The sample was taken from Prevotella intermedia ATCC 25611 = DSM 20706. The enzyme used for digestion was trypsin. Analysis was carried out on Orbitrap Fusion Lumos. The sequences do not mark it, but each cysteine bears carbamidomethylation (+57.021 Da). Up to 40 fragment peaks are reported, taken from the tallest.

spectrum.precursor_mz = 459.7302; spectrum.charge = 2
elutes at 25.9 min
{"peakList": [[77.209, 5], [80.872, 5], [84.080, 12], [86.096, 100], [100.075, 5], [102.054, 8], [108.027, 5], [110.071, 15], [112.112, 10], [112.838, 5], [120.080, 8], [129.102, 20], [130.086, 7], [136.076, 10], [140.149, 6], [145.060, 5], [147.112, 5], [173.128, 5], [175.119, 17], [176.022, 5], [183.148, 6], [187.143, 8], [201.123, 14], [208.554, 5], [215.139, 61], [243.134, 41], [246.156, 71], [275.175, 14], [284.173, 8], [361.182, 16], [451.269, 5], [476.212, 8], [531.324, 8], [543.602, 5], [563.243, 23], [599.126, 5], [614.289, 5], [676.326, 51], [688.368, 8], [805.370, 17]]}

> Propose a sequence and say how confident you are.
- LELSDDAR (secure, 99%)

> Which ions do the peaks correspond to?
  86.10 imm. L/I
  102.05 imm. E
  173.13 int. LS-CO
  175.12 y1
  201.12 int. LS
  215.14 a2
  243.13 b2
  246.16 y2
  361.18 y3
  476.21 y4
  563.24 y5
  676.33 y6
  805.37 y7

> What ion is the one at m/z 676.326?
The peak at m/z 676.326 is assigned to y6, which represents the last 6 residues (LSDDAR), charge 1+.